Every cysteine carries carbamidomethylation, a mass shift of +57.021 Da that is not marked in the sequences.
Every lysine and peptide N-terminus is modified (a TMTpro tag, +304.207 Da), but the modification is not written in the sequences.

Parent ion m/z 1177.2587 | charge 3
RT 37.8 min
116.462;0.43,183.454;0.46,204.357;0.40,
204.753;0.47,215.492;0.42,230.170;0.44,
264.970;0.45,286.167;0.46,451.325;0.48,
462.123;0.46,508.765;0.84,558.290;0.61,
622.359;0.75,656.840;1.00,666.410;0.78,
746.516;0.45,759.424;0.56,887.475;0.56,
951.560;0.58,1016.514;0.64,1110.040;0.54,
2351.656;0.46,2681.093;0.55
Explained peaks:
m/z 451.325: y1
m/z 666.410: y3
m/z 951.560: y6
m/z 622.359: b3
m/z 759.424: b4
m/z 887.475: b5
m/z 1016.514: b6
m/z 508.765: b6++
m/z 558.290: b7++
m/z 656.840: b9-H2O++
Call: SMVHQEVNTEPYEPFETQQGDLSQK - very likely
Monoisotopic mass: 3528.7328 Da | Error: +6.1 ppm | Intensity explained: 53% | Bond coverage: 8 of 24 | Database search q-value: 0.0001 | Source protein: E3 ubiquitin-protein ligase TTC3 (Ttc3, O88196) | Location: 1455-1479 | Order taken from the database: S1-V3, N8-Q19, G20-L22, S23-Q24

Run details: The biological material was derived from Mus musculus. The sample: material: medial prefrontal cortex. Digestion of the proteins employed trypsin. Source instrument: Orbitrap Fusion Lumos.